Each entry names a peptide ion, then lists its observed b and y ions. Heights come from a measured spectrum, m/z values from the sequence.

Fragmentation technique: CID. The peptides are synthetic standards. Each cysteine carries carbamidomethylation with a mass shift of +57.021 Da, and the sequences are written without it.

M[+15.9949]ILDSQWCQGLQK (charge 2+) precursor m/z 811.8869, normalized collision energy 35
[261.127, 13] = b2; [275.171, 8] = y2; [367.187, 1] = y6(2+); [374.211, 47] = b3; [388.255, 6] = y3; [445.277, 38] = y4; [460.226, 1] = y7(2+); [489.238, 27] = b4; [567.772, 4] = y9(2+); [573.336, 32] = y5
[576.270, 12] = b5; [625.285, 5] = y10(2+); [681.827, 22] = y11(2+); [704.328, 27] = b6; [733.366, 91] = y6; [738.369, 4] = y12(2+); [890.408, 40] = b7; [919.445, 100] = y7; [1047.504, 37] = y8; [1050.438, 18] = b8
[1134.536, 70] = y9; [1178.497, 25] = b9; [1235.518, 10] = b10; [1249.563, 100] = y10; [1348.602, 25] = b11; [1362.647, 62] = y11; [1475.731, 2] = y12; [1476.661, 24] = b12

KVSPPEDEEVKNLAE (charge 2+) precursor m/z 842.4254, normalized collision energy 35
[228.171, 1] = b2; [315.203, 12] = b3; [332.182, 1] = y3; [377.193, 1] = b7(2+); [412.255, 2] = b4; [446.225, 3] = y4; [466.240, 1] = y8(2+); [506.235, 1] = b9(2+); [509.308, 2] = b5; [574.320, 20] = y5
[588.275, 1] = y10(2+); [636.801, 5] = y11(2+); [638.351, 22] = b6; [673.388, 16] = y6; [676.838, 25] = b12(2+); [685.328, 55] = y12(2+); [728.844, 15] = y13(2+); [733.380, 65] = b13(2+); [753.378, 32] = b7; [768.899, 100] = b14(2+)
[778.378, 11] = y14(2+); [802.430, 8] = y7; [882.420, 11] = b8; [931.473, 24] = y8; [1011.463, 28] = b9; [1046.500, 11] = y9; [1110.531, 55] = b10; [1175.543, 2] = y10; [1238.626, 38] = b11; [1272.595, 14] = y11
[1352.669, 7] = b12; [1369.648, 42] = y12; [1456.680, 22] = y13; [1465.753, 1] = b13; [1536.790, 1] = b14; [1555.749, 5] = y14

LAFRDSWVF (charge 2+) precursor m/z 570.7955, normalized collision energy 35
[166.086, 7] = y1; [185.128, 2] = b2; [265.155, 11] = y2; [332.197, 1] = b3; [345.682, 1] = b6(2+); [405.201, 1] = y6(2+); [438.722, 10] = b7(2+); [451.234, 2] = y3; [488.256, 100] = b8(2+); [488.298, 100] = b4
[514.253, 1] = y8(2+); [603.325, 2] = b5; [653.293, 1] = y5; [690.357, 4] = b6; [809.394, 1] = y6; [876.436, 37] = b7; [956.462, 6] = y7; [975.505, 54] = b8; [1027.500, 1] = y8

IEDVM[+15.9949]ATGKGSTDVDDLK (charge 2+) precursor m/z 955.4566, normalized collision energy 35
[358.161, 9] = b3; [375.224, 43] = y3; [457.229, 9] = b4; [475.227, 3] = y9(2+); [481.237, 3] = b9(2+); [490.251, 20] = y4; [539.275, 3] = y10(2+); [553.263, 2] = b11(2+); [589.319, 100] = y5; [604.265, 14] = b5
[618.309, 3] = y12(2+); [661.301, 4] = b13(2+); [675.302, 12] = b6; [704.346, 17] = y6; [727.346, 29] = y14(2+); [768.348, 22] = b15(2+); [776.349, 21] = b7; [776.880, 92] = y15(2+); [805.394, 24] = y7; [825.862, 20] = b16(2+)
[833.371, 16] = b8; [834.393, 86] = y16(2+); [882.404, 18] = b17(2+); [892.426, 92] = y8; [898.915, 14] = y17(2+); [949.447, 31] = y9; [961.466, 3] = b9; [1018.487, 5] = b10; [1077.542, 23] = y10; [1105.519, 16] = b11
[1134.564, 95] = y11; [1206.567, 6] = b12; [1235.611, 66] = y12; [1306.649, 51] = y13; [1321.594, 67] = b13; [1420.662, 16] = b14; [1453.684, 14] = y14; [1535.689, 39] = b15; [1552.752, 5] = y15; [1650.716, 95] = b16
[1667.779, 2] = y16; [1763.800, 11] = b17